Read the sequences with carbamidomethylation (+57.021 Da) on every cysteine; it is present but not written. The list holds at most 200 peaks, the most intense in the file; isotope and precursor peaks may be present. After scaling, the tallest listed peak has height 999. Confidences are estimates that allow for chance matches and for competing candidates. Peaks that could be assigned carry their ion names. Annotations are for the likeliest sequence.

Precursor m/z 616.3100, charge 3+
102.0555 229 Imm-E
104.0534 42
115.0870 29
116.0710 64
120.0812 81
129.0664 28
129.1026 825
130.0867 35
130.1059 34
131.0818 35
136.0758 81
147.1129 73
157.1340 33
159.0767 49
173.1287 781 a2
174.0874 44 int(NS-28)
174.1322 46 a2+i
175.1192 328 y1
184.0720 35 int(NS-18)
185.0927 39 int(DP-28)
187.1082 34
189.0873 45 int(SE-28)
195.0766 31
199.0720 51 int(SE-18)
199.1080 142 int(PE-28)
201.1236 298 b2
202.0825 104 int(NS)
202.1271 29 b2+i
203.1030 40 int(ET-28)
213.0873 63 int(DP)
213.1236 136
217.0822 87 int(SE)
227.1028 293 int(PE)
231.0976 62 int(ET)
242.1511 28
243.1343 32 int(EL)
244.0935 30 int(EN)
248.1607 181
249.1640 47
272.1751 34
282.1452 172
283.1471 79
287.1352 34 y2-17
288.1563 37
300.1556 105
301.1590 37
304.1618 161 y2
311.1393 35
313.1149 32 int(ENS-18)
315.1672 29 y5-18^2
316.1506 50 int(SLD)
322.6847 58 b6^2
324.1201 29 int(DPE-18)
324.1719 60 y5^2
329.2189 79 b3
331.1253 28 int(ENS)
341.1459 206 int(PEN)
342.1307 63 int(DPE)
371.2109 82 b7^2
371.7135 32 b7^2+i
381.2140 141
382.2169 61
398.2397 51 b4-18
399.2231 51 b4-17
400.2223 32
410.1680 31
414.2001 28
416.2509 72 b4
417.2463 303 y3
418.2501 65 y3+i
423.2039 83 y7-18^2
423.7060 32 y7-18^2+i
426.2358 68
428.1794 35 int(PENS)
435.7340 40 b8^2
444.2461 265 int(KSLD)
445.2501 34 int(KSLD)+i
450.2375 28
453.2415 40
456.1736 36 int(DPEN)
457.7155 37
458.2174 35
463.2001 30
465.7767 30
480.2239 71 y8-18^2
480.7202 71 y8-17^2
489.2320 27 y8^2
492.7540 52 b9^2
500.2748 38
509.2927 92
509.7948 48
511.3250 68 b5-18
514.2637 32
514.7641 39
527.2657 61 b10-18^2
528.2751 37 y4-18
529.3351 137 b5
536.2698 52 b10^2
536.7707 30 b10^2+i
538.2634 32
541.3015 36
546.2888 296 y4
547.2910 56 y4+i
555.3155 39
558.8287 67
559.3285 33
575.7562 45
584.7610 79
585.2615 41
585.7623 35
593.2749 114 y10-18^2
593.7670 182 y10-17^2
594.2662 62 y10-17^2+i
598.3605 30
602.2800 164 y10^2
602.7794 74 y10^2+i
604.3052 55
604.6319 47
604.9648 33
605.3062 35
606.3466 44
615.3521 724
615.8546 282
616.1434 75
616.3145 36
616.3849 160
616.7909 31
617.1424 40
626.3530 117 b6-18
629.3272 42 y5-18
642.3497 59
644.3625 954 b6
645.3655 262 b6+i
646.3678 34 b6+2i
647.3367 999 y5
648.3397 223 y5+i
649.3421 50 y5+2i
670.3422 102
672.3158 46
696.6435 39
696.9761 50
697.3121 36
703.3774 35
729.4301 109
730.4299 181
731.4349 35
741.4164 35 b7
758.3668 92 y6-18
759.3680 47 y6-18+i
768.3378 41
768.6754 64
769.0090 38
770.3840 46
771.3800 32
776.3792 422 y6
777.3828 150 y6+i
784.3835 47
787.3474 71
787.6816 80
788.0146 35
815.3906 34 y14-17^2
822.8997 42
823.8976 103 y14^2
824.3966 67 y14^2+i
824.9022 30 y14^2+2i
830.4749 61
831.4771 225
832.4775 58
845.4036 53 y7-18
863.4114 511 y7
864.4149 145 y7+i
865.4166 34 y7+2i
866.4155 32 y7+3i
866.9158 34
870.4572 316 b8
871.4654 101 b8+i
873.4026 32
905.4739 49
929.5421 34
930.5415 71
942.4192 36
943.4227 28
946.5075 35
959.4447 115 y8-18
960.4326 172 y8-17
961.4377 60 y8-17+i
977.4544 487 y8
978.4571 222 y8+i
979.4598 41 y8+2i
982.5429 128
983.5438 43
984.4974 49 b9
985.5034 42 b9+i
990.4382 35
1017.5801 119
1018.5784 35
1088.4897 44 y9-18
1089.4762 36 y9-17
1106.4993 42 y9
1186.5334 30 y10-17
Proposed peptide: SLKSLDPENSETELER, 90%
Modified residues: none
Molecular formula: C76H127N21O32
Precursor error: +6.8 ppm
Explained intensity: 63%
Neutral mass: 1845.908 Da

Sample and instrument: The material is from Homo sapiens. Conditions of this sample: strain: K562; material: cytoplasmic fraction; extract: total protein; method: nanoLC-MS/MS Q Exactive Plus, data-dependent. The proteins had been digested by trypsin. The technique used to fragment the peptides was HCD.